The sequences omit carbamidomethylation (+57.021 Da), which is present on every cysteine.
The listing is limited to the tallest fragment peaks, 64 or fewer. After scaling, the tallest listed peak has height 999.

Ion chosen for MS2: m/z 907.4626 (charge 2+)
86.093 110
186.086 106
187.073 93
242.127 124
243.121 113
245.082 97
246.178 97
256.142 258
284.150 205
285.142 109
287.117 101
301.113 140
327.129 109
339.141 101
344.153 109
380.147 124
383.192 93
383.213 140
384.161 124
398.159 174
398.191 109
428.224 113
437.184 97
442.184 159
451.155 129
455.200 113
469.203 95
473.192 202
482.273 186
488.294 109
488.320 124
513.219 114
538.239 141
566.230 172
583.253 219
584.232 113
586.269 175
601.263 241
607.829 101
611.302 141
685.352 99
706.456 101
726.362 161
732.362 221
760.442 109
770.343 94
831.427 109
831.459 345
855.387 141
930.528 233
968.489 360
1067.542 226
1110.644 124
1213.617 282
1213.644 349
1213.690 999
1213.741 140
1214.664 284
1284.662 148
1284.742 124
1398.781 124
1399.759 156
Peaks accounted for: 86.093 [imm(L/I)], 246.178 [y2], 583.253 [b7-H2O], 584.232 [b7-NH3], 601.263 [b7], 831.459 [y7], 930.528 [y8], 1213.644 [y10], 1284.662 [y11]
Peptide candidates: {"AGTGENAPWVVEDELVK": "fairly high"}
Modified residues: none | Calculated mass: 1812.8894 Da | Mass error: +11.7 ppm | Protein match: Tyrosine-protein kinase BAZ1B (BAZ1B, Q9UIG0) | Neutral mass: 1812.911 Da | Order not fixed by the main ion series: A1-N6, P8-W9, V11-L15, V16-K17

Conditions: Sample from Homo sapiens. Deep proteome profiling of a human induced pluripotent stem cell line by single-shot LC-MS/MS on a two-meter monolithic silica C18 capillary column without prefractionation. there are no experimental groups. iPSC protein digest analysed without prefractionation on a two-meter monolithic silica C18 capillary column coupled to a TripleTOF 5600; data searched with ProteinPilot, X!Tandem and Comet against UniProt/Swiss-Prot human. Experimental condition: strain: 414C2 induced pluripotent stem cell line; material: cells. Digestion: trypsin. The experiment used TripleTOF 5600 as its mass spectrometer.